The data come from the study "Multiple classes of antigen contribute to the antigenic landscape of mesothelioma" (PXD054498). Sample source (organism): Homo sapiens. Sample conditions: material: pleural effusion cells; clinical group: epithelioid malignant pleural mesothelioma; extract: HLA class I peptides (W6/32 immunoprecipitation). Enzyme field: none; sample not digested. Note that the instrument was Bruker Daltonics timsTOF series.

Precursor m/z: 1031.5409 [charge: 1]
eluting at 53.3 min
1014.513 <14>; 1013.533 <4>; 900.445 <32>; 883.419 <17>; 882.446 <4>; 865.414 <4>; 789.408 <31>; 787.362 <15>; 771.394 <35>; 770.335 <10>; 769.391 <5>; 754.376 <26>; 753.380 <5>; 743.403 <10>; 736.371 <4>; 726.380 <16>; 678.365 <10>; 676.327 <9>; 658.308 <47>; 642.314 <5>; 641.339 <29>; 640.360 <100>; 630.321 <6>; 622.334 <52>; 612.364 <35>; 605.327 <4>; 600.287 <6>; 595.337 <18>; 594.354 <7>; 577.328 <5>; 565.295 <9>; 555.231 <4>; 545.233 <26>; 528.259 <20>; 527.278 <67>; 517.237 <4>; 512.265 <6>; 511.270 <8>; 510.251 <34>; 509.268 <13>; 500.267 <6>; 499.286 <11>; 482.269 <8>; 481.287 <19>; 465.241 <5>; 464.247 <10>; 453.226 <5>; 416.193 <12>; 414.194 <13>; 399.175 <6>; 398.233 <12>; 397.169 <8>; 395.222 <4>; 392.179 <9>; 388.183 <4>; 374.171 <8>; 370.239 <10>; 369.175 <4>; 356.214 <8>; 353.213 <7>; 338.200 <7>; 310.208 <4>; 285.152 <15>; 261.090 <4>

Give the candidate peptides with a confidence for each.
EIIGNIMEI
Chance of being right: 99%

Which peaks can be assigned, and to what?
[(392.18, "y3+"), (676.33, "y6+"), (789.41, "y7+"), (356.21, "b3+"), (527.28, "b5+"), (640.36, "b6+"), (771.39, "b7+"), (900.45, "b8+"), (374.17, "y3-H2O+"), (658.31, "y6-H2O+"), (395.22, "b4-H2O+"), (509.27, "b5-H2O+"), (510.25, "b5-NH3+"), (753.38, "b7-H2O+"), (754.38, "b7-NH3+"), (883.42, "b8-NH3+"), (499.29, "a5+"), (612.36, "a6+"), (743.40, "a7+"), (1013.53, "prec-H2O+"), (1014.51, "prec-NH3+"), (261.09, "internal ME"), (285.15, "internal IGN"), (398.23, "internal IIGN"), (416.19, "internal GNIM")]